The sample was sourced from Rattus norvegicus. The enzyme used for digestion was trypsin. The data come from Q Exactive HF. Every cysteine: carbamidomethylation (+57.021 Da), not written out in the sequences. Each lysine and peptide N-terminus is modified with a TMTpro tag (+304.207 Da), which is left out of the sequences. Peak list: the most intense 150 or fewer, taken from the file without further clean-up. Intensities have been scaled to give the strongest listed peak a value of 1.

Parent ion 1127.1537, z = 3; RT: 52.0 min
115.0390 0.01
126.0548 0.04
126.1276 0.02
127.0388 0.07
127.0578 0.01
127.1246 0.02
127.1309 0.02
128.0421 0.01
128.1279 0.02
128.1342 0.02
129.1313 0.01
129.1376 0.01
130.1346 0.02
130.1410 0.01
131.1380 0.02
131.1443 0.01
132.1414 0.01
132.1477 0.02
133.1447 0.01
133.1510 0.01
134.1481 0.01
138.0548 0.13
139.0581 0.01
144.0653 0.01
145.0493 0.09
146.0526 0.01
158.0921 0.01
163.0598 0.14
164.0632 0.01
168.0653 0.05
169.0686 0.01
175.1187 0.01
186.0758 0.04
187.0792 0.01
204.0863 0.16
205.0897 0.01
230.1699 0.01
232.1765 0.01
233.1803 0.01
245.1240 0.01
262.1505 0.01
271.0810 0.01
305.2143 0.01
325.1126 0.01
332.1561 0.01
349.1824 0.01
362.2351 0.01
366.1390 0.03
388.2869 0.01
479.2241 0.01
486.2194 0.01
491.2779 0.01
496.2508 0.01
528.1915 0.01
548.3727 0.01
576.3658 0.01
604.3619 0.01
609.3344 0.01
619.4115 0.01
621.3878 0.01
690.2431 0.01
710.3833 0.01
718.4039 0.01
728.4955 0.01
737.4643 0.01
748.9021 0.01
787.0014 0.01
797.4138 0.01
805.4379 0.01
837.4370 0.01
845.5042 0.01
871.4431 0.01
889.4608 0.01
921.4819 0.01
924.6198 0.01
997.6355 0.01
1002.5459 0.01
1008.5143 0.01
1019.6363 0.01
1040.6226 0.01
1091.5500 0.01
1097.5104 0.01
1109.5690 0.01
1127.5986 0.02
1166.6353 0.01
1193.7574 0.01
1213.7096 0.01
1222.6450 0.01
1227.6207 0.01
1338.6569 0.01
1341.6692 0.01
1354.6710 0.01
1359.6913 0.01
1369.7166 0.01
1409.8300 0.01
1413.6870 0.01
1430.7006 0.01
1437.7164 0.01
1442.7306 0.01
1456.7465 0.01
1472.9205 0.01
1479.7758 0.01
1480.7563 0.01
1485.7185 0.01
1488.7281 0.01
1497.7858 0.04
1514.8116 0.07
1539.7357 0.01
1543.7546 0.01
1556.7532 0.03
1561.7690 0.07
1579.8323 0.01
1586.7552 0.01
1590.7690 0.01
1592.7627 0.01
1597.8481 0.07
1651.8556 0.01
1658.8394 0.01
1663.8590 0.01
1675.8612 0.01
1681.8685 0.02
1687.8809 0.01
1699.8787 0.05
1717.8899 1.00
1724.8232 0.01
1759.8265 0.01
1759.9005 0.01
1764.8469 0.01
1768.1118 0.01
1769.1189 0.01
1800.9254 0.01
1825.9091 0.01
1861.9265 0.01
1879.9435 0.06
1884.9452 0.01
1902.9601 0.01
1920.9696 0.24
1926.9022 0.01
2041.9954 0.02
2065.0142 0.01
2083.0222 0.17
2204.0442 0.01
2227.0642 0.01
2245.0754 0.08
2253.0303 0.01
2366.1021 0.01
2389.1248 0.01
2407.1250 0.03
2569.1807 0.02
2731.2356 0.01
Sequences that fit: no reliable match
Measured neutral mass: 3378.439 Da